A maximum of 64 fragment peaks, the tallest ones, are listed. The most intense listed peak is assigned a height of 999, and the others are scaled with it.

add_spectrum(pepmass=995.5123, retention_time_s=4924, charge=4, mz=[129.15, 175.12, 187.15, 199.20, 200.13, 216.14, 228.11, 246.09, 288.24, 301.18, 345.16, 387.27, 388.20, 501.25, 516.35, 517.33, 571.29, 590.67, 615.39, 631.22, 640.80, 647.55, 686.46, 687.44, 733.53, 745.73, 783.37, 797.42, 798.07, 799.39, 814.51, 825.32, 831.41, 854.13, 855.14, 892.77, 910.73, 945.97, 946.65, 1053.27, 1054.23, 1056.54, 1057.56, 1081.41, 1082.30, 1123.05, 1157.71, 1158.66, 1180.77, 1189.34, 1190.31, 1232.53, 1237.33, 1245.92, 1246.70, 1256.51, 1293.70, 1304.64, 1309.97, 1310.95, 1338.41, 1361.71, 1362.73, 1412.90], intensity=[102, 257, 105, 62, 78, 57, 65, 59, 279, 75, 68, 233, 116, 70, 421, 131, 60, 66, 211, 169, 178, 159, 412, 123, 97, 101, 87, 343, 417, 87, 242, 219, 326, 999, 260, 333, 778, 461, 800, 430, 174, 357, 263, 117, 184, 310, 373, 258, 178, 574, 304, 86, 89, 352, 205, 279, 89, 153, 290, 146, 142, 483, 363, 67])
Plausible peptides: {"SSAVEHDGRIQIGDQIIAVDGTNLQGFTNQQAVEVLR": "99%"}
PTMs: none; Error: +0.1 ppm
Fragment ions:
  288.24 y2
  387.27 y3
  516.35 y4
  615.39 y5
  686.46 y6
  814.51 y7
  1056.54 y9
  1157.71 y10
  1304.64 y11
  1361.71 y12
  246.09 b3
  345.16 b4
  783.37 b8
  590.67 b11++
  1293.70 b12
  647.55 b12++
  733.53 b14++
  797.42 b15++
  854.13 b16++
  910.73 b17++
  945.97 b18++
  631.22 b18+++
  1053.27 b20++
  1081.41 b21++
  1189.34 b23++
  1245.92 b24++
  1309.97 b25++
  1338.41 b26++
  892.77 b26+++
  228.11 b3-H2O
  1123.05 b22-H2O++
  175.12 y1 or b2
  517.33 y4 isotope
  687.44 y6 isotope
  1057.56 y9 isotope
  1158.66 y10 isotope
  1362.73 y12 isotope

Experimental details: Species of origin: Mus musculus. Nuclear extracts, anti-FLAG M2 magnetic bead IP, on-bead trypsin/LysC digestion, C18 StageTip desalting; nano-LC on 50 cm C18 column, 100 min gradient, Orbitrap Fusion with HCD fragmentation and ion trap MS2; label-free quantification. The sample: strain: TX1072 female embryonic stem cell line or derived clone; material: embryonic stem cell nuclear extract; extract: anti-FLAG immunoprecipitation, on-bead digest. The digesting enzyme was trypsin. MS instrument: Orbitrap Fusion | fragmentation: HCD. The fragment scans are low resolution (about ±0.5 m/z).